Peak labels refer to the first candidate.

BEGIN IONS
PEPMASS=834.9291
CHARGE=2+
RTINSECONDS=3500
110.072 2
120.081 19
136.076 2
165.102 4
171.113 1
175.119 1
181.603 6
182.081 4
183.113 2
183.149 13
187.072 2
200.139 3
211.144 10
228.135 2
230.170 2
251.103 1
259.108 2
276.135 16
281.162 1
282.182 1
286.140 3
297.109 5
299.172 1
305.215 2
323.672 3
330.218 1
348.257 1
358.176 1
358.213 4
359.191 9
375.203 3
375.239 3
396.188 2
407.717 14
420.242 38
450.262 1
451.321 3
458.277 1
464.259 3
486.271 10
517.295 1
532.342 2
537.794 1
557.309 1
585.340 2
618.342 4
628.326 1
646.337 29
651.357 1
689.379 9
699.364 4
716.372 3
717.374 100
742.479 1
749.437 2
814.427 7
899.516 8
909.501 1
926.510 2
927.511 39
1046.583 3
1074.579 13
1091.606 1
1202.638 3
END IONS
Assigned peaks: imm. F 120.081; imm. Y 136.076; internal VA 171.113; y1 182.081; internal PI-CO 183.149; internal AD 187.072; internal QV-CO 200.139; internal PI 211.144; internal QV 228.135; internal FQ 276.135; internal API 282.182; internal VAD 286.140; y2 297.109; internal QVA 299.172; whole tag 305.215; internal PIF 358.213; internal FQV 375.203; b1 420.242; internal PIFQ 486.271; b2 517.295; internal PIFQV 585.340; a3 618.342; b3-H2O 628.326; b3 646.337; a4 689.379; b4-H2O 699.364; b4 717.374; b5 814.427; a6 899.516; b6-H2O 909.501; b6 927.511; a7 1046.583; b7 1074.579; b8 1202.638
Leading candidate: [+304.2071]-DPEAPIFQVADY - 0.99
Modifications: a TMTpro tag on the N-terminus
Calculated monoisotopic mass: 1667.8367 Da
Error: +4.1 ppm
Backbone bonds with an ion: 10 of 11
From protein: Electron transfer flavoprotein subunit alpha, mitochondrial (Etfa, Q99LC5)
Taxon: Mus musculus
Neutral mass: 1667.844 Da
Specificity: one end was not made by the enzyme

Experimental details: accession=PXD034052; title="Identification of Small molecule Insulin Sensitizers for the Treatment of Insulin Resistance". The biological material was derived from Mus musculus. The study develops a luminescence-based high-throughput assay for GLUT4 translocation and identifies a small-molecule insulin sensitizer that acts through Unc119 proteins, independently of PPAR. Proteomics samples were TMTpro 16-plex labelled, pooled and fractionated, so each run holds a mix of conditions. Sample conditions: multiplex: pooled TMTpro-16plex channels of mixed experimental conditions. The digest was prepared with trypsin. Spectra from Orbitrap Eclipse, fragmentation method HCD.